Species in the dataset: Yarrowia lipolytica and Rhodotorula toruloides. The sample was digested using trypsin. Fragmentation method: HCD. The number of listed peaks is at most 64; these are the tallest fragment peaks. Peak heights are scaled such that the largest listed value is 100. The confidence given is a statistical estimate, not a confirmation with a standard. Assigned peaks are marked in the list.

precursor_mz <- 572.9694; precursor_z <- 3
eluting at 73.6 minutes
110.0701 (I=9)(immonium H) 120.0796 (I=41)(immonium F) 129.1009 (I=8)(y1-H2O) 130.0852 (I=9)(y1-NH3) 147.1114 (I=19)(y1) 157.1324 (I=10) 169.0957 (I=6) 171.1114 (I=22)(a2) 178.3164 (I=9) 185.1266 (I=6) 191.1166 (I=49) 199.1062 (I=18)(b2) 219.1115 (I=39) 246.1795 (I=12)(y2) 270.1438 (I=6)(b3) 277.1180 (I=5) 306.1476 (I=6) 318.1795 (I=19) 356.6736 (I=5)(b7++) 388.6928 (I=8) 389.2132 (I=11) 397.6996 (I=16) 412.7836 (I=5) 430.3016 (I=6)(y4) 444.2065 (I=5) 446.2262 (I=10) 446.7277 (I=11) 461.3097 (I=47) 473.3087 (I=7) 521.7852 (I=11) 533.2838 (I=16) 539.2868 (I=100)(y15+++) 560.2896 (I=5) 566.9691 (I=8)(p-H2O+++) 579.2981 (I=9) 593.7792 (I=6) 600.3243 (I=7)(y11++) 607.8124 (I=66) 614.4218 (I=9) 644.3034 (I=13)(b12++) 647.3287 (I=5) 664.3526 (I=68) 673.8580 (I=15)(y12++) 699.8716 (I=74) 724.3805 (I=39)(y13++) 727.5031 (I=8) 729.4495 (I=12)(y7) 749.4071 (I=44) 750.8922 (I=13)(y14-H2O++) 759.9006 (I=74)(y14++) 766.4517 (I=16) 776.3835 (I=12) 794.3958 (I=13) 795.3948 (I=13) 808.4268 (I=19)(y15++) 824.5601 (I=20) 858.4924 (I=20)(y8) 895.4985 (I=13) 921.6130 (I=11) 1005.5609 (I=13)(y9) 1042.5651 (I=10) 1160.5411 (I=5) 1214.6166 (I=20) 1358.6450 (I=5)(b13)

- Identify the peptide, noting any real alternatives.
  TPATFGHFQ[+0.9840]ALDAIVK
Estimated probability: 0.99